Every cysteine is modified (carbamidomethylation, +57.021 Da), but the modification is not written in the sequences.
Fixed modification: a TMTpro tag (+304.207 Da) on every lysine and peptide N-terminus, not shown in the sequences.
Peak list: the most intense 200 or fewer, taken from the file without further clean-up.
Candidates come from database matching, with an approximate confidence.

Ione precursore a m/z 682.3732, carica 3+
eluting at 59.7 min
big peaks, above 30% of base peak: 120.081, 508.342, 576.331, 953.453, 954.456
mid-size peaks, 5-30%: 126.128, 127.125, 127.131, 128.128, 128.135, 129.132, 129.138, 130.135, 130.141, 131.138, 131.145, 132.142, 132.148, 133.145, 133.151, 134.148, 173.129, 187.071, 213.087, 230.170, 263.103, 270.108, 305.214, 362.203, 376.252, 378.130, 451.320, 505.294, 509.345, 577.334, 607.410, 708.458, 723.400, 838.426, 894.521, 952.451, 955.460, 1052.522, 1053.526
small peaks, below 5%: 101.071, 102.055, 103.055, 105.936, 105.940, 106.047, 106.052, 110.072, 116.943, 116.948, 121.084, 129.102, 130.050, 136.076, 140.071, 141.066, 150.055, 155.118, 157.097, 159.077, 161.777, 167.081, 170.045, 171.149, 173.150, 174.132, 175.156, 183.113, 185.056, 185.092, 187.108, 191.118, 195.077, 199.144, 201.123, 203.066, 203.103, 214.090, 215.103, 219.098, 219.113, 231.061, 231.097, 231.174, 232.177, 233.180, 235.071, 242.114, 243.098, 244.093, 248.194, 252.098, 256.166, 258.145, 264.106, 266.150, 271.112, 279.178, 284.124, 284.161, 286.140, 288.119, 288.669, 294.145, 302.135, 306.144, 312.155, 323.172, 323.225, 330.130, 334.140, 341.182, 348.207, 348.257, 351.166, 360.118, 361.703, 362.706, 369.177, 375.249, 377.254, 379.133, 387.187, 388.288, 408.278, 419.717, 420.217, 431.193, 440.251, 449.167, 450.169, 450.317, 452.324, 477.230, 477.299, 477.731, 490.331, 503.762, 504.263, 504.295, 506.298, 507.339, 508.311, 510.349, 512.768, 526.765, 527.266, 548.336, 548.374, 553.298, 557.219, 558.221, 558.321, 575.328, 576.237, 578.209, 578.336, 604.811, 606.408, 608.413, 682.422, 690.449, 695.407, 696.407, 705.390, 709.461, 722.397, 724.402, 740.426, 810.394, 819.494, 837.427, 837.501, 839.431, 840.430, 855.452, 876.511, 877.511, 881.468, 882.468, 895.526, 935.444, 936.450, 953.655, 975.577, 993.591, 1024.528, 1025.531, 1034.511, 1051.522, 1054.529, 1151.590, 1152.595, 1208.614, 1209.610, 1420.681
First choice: AEAFDDVVGETVGK
Chance of being right: 99%
Alternatives: none in contention
Modifications: only the fixed ones
Elemental formula: C78[13C]14H147N17[15N]4O30
Calculated mass: 2044.0974 Da
Intensity explained: 88%
Cleavages seen: 13 of 13
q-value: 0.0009
Protein match: Microtubule-associated protein 4 (MAP4, P27816)
Residues: 31-44
Observed mass: 2044.098 Da
Peptide ends: one end was not made by the enzyme
Residues whose order the peaks leave open: none
Explained peaks: y1 = 451.320; y2 = 508.342; y3 = 607.410; y4 = 708.458; y5 = 837.501; y6 = 894.521; y7 = 993.591; b1 = 376.252; b2 = 505.294; b3 = 576.331; b4 = 723.400; b5 = 838.426; b6 = 953.453; b7 = 1052.522; b8 = 1151.590; b9 = 1208.614; y2-H2O = 490.331; y4-H2O = 690.449; y5-H2O = 819.494; y6-H2O = 876.511; y7-H2O = 975.577; b3-H2O = 558.321; b4-H2O = 705.390; b6-H2O = 935.444; b7-H2O = 1034.511; b11-H2O = 1420.681; a1 = 348.257; a2 = 477.299; a3 = 548.336; a4 = 695.407; a7 = 1024.528; int VG-CO = 129.102; int VG = 157.097; int GE-CO = 159.077; int VV-CO = 171.149; int TV-CO = 173.129; int TV-H2O = 183.113; int GE = 187.071; int DV-CO = 187.108; int AF-CO = 191.118; int VV = 199.144; int TV = 201.123; int DD-CO = 203.066; int ET-CO = 203.103; int ET-H2O = 213.087; int DV = 215.103; int AF = 219.113; int DD = 231.061; int ET = 231.097; int VVG = 256.166; int TVG = 258.145; int FD = 263.103; int GET-H2O = 270.108; int VGE = 286.140; int GET = 288.119; int DDV = 330.130; int AFD = 334.140; int FDD = 378.130; int VGET = 387.187; int AFDD = 449.167; Imm-E = 102.055; Imm-F = 120.081; whole tag = 305.214; reporter = 126.128; reporter = 127.125; reporter = 127.131; reporter = 128.128; reporter = 128.135; reporter = 129.132; reporter = 129.138; reporter = 130.135; reporter = 130.141; reporter = 131.138; reporter = 131.145; reporter = 132.142; reporter = 132.148; reporter = 133.145; reporter = 133.151; reporter = 134.148; Imm-F iso1 = 121.084; int TV-CO iso1 = 174.132; int ET-H2O iso1 = 214.090; int FD iso1 = 264.106; int GET-H2O iso1 = 271.112; b1 iso1 = 377.254; int FDD iso1 = 379.133; int AFDD iso1 = 450.169; y1 iso1 = 452.324; b2 iso1 = 506.298; y2 iso1 = 509.345; y2 iso2 = 510.349; b3 iso1 = 577.334; b3 iso2 = 578.336; y3 iso1 = 608.413; a4 iso1 = 696.407; y4 iso1 = 709.461; b4 iso1 = 724.402; b5 iso1 = 839.431; b5 iso2 = 840.430; y6-H2O iso1 = 877.511; y6 iso1 = 895.526; b6-H2O iso1 = 936.450; b6 iso1 = 954.456; b6 iso2 = 955.460; a7 iso1 = 1025.531; b7 iso1 = 1053.526; b7 iso2 = 1054.529; b8 iso1 = 1152.595; b9 iso1 = 1209.610

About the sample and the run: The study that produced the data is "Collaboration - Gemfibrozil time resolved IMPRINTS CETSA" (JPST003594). Source organism: Homo sapiens. Sample conditions: strain: PC3; fraction: 5. The sample was digested using trypsin. The measurements used Q Exactive as the mass spectrometer and HCD for fragmentation.